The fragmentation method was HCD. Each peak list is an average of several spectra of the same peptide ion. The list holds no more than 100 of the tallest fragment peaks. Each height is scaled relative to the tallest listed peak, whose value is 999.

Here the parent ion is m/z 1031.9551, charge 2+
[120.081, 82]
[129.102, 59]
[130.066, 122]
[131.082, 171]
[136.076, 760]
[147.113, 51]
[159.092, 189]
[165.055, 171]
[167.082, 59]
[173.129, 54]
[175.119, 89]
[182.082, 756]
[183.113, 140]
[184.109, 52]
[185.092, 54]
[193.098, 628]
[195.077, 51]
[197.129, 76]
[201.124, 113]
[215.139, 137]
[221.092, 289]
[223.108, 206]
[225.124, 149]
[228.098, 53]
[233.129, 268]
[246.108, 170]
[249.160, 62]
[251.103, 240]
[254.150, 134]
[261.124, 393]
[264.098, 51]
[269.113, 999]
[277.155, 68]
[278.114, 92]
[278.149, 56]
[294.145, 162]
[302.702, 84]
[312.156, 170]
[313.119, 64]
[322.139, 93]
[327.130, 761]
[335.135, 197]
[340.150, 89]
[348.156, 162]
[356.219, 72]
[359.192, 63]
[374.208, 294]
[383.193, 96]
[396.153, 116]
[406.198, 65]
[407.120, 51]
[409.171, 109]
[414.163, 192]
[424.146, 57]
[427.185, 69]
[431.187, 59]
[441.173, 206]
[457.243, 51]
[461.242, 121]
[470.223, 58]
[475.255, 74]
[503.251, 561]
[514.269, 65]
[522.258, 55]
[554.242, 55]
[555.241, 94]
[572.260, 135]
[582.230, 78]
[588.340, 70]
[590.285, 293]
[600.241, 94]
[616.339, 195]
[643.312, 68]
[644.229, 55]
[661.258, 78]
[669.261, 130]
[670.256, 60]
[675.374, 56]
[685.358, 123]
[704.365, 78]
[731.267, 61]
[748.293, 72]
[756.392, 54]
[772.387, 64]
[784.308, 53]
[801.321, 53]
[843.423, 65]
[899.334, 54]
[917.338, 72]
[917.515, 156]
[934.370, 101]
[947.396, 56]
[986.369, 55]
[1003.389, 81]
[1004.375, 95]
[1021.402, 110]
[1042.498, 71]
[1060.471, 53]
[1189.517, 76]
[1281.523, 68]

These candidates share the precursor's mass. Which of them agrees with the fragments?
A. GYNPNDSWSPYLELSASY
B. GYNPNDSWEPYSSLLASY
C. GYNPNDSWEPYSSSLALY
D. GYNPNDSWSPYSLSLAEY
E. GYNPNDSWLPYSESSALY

Best fit: A
b and y ions that find a matching peak: 11 for A, 8 for B, 6 for C, 9 for D and 6 for E.

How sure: 99%
Identified fragments: 269.113 = y2; 327.130 = int. PND; 136.076 = imm Y; 182.082 = y1; 193.098 = a2; 503.251 = int. PYLE; 374.208 = int. PYL; 221.092 = b2; 251.103 = y2-H2O; 441.173 = int. NPND; 335.135 = b3; 616.339 = int. PYLEL; 414.163 = int. PNDS; 159.092 = imm W; 246.108 = int. SAS; 348.156 = int. SPY; 461.242 = int. SPYL; 1021.402 = b9; 409.171 = y4-H2O; 934.370 = b8; 1004.375 = b9-NH3; 600.241 = int. PNDSW; 322.139 = y3-H2O; 340.150 = y3; 1003.389 = b9-H2O; 661.258 = b6; 917.338 = b8-NH3; 356.219 = int. LEL; 748.293 = b7; 427.185 = y4; 1281.523 = b11; 406.198 = int. YLE; 359.192 = int. LSAS; 731.267 = b7-NH3; 522.258 = y5-H2O; 644.229 = b6-NH3; 228.098 = int. SAS-H2O